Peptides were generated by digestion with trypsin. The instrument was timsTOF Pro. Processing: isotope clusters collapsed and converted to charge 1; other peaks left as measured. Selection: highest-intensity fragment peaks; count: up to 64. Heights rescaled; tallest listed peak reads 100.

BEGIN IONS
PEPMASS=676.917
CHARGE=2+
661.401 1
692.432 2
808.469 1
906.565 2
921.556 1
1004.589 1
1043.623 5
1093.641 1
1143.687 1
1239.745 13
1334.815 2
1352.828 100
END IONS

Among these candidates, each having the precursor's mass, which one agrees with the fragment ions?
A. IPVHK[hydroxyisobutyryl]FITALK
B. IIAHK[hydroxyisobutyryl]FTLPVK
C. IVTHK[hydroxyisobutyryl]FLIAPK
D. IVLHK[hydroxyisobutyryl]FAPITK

A
Per candidate, the matched b and y ions number 8 for A, 1 for B, 1 for C and 1 for D.

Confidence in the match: 90%
Peak identities:
mz,ion
692.432,y6
906.565,y7
1043.623,y8
1239.745,y10
661.401,b5
808.469,b6
921.556,b7
1093.641,b9
1004.589,b8-H2O
1352.828,precursor